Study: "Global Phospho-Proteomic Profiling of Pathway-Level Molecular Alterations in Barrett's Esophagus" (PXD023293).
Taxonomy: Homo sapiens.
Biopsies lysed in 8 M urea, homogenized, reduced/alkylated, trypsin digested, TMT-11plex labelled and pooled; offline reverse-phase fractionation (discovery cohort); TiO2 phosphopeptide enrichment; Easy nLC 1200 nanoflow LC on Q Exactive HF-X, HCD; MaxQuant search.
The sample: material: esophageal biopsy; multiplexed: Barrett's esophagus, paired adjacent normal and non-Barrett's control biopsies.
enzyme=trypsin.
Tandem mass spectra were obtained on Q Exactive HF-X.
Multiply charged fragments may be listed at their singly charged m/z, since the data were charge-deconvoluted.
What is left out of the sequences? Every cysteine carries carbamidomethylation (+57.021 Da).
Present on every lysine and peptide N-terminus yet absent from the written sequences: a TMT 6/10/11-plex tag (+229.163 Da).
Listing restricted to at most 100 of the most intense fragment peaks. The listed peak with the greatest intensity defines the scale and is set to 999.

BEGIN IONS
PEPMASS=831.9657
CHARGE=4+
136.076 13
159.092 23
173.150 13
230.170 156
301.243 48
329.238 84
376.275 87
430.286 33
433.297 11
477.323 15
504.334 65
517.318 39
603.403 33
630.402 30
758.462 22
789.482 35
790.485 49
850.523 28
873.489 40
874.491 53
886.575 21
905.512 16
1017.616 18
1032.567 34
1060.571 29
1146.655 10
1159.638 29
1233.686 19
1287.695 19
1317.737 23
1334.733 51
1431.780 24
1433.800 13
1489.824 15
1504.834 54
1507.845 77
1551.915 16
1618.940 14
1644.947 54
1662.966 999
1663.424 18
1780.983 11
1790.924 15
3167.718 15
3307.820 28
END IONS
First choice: KLGEMWNNLNDSEKQPYITK
Confidence: 90%
Alternative assignments: none
Matched intensity: 17%
Bond coverage: 9 of 19
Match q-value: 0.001
Source protein: High mobility group protein B3 (HMGB3, O15347)
Position in protein: 126-145
Order not fixed by the main ion series: K1-E4, W6-N7, N10-D11, S12-Q15, P16-I18
Peak annotations:
cleaved tag 230.170
y1 376.275
y5 850.523
b8 1431.780
b7 1317.737
Imm-W 159.092
b4 886.575
b5 1017.616
y9 1551.915
y2 477.323
Imm-Y 136.076
y11 1780.983